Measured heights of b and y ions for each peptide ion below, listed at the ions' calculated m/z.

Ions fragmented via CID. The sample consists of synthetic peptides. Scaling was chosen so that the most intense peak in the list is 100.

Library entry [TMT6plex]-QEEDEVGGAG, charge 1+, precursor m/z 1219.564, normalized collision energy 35
358.229[2] = b1|487.271[13] = b2|
616.314[17] = b3|731.341[100] = b4|
860.383[100] = b5|959.452[82] = b6|
1016.473[38] = b7|1073.495[43] = b8|
1144.532[64] = b9

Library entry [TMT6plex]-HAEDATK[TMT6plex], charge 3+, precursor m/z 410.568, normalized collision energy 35
184.118[1] = b1++|219.637[4] = b2++|
239.165[11] = y2++|274.684[2] = y3++|
284.158[40] = b3++|332.197[7] = y4++|
341.672[100] = b4++|367.229[12] = b1|
376.276[56] = y1|377.190[97] = b5++|
396.719[2] = y5++|427.714[19] = b6++|
438.266[8] = b2|477.323[65] = y2|
548.361[17] = y3|567.309[10] = b3|
663.387[17] = y4|682.336[9] = b4|
753.373[7] = b5

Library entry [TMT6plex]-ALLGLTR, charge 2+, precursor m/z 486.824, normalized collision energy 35
175.119[32] = y1|223.640[1] = y4++|
276.167[6] = y2|301.207[28] = b1|
389.251[2] = y3|414.291[39] = b2|
446.272[27] = y4|527.375[42] = b3|
559.356[33] = y5|584.397[69] = b4|
672.440[46] = y6|697.481[100] = b5|
798.529[59] = b6

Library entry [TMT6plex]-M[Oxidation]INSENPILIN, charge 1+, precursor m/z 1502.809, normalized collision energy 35
604.333[1] = b3|691.365[1] = b4|
820.407[7] = b5|934.450[21] = b6|
1031.503[2] = b7|1144.587[19] = b8|
1257.671[40] = b9|1370.755[100] = b10

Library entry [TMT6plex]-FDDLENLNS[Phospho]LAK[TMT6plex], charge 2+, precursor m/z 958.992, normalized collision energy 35
376.276[52] = y1|377.239[21] = b1|
447.313[13] = y2|477.765[2] = y6++|
492.266[26] = b2|560.397[23] = y3|
599.308[3] = y8++|607.292[68] = b3|
713.363[16] = y10++|720.377[18] = b4|
727.395[13] = y4|770.877[100] = y11++|
841.438[18] = y5|849.419[32] = b5|
963.462[7] = b6|1068.565[14] = y7|
1076.546[17] = b7|1190.589[9] = b8|
1197.608[3] = y8|1310.692[30] = y9|
1357.587[2] = b9|1425.719[14] = y10|
1540.746[5] = y11|1541.709[12] = b11

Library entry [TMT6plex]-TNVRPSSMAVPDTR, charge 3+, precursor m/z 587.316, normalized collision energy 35
276.167[22] = y2|551.797[1] = b8++|
636.850[7] = b10++|700.430[1] = b4|
742.890[100] = b12++

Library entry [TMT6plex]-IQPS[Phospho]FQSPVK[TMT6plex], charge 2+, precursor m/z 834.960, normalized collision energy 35
343.254[10] = b1|376.276[9] = y1|
471.313[34] = b2|475.344[2] = y2|
572.397[13] = y3|659.429[8] = y4|
787.488[100] = y5|934.556[10] = y6|
1010.491[4] = b6|1097.523[1] = b7|
1101.554[20] = y7|1198.607[13] = y8|
1293.644[3] = b9